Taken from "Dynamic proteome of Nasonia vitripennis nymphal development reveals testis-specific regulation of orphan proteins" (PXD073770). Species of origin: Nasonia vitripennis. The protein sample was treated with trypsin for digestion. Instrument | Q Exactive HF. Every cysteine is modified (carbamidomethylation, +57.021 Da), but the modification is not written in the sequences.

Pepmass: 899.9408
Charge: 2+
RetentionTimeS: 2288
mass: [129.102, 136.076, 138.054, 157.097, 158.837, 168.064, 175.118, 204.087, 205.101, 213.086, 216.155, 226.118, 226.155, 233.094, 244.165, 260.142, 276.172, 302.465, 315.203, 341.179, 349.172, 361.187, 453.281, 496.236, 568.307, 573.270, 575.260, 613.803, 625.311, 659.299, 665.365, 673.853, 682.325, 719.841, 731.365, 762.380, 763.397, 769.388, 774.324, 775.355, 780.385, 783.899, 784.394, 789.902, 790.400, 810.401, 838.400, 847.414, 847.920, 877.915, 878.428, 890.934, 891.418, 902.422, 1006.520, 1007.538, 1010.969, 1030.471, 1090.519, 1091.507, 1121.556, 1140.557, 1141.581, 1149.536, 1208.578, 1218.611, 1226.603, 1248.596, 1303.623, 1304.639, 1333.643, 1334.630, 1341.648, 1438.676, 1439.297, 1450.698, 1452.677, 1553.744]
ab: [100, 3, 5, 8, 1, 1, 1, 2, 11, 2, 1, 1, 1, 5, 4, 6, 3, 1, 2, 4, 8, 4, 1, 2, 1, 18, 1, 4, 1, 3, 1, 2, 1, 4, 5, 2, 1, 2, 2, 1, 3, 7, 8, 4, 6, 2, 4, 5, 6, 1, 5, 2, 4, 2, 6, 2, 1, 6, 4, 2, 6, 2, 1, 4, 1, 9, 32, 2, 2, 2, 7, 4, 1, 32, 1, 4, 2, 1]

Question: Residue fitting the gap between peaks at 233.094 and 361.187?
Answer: The difference is 128.093, which corresponds to lysine (K), residue mass 128.095.

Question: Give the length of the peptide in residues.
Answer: Residues: 16.

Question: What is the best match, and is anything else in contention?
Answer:
* TMKPDPVGAKDYFKDS, very strong, 99%

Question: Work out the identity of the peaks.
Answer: y3 +KDS (349.172), y4 +F (496.236), y5 +Y (659.299), y6 +D (774.324), y7 +K (902.422), y9 +GA (1030.471), y11 +PV (1226.603), y11²⁺ (613.803), y12 +D (1341.648), y13 +P (1438.676), y13²⁺ (719.841), y14²⁺ +K (783.899), b2 +TM (233.094), b3 +K (361.187), b5 +PD (573.270), b7 +PV (769.388), b11 (1140.557), b12 +Y (1303.623), b13 +F (1450.698), b14²⁺ +K (789.902), b15²⁺ +D (847.414), y11-H2O (1208.578), b10-H2O (1007.538), b15-H2O²⁺ (838.400), a2 (205.101), p-H2O²⁺ (890.934), p-NH3²⁺ (891.418), int. VG-CO (129.102), int. VG (157.097), int. PD (213.086), int. KP (226.155), int. MK (260.142), int. FK (276.172), int. KPD (341.179), int. PVGAK (453.281), int. PVGAKD (568.307), immonium Y (136.076), y14²⁺ M+1 (784.394), b14²⁺ M+1 (790.400), b15²⁺ M+1 (847.920)

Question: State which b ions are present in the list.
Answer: b2, b3, b5, b7, b11, b12, b13, b14 and b15.

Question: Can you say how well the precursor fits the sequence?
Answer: Calculation gives m/z 899.9376, hence an error of +3.5 ppm.